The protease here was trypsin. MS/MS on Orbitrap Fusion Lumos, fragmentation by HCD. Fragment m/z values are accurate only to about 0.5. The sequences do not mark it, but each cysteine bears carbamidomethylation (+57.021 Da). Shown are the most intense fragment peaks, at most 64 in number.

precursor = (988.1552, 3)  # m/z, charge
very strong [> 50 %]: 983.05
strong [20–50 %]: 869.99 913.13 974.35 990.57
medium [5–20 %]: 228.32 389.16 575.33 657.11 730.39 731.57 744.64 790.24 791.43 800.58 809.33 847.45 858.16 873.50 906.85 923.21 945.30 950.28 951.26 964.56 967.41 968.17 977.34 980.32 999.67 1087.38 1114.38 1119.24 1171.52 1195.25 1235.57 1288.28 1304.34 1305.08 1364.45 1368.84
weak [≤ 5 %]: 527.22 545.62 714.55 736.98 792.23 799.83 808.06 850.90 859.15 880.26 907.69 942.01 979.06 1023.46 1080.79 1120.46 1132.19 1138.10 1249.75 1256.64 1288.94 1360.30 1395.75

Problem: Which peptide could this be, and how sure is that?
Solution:
1. NLEHENTILREHLDEEAESKADLTR (confidence 99%)

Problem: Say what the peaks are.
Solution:
b2 228.32
y3 389.16
y5 575.33
b13++ 800.58
b14++ 858.16
y23-H2O+++ or y23-NH3+++ 906.85
y9 990.57
y21++ 1235.57

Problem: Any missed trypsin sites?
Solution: Missed after R10 and K20; count 2.

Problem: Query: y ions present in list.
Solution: y3, y5, y9 and y21.

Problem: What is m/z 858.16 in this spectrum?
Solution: m/z 858.16 represents b14++, namely the first 14 residues (NLEHENTILREHLD), charge 2+.

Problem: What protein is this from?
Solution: Myosin-3 (myo-3, P12844), residues 1348 to 1372.